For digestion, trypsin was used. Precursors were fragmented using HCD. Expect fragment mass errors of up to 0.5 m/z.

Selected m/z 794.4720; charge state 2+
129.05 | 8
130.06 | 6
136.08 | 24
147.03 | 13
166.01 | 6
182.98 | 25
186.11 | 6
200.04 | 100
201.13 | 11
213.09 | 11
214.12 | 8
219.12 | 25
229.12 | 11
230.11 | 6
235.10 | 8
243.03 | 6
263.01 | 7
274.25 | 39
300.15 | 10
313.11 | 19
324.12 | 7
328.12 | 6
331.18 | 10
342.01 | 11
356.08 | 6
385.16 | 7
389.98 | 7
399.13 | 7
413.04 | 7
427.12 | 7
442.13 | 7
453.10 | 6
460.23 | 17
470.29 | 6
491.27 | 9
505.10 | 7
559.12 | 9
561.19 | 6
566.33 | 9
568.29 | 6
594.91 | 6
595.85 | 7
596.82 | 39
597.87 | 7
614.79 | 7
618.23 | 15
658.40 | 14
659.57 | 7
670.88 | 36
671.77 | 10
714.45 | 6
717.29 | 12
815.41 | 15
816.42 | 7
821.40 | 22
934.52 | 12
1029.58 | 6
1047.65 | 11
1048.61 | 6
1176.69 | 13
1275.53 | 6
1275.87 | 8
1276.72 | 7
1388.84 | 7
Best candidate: AQIVELLYVVEALK
Posterior probability: 0.99
Mods: none | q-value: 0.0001
Annotation:
129.05 y1-18
136.08 imm Y
147.03 y1
182.98 b2-17
200.04 b2
243.03 y2-17
313.11 b3
331.18 y3
442.13 y4-18
460.23 y4
559.12 y5
658.40 y6
659.57 y6+i
821.40 y7
934.52 y8
1047.65 y9
1048.61 y9+i
1176.69 y10
1388.84 y12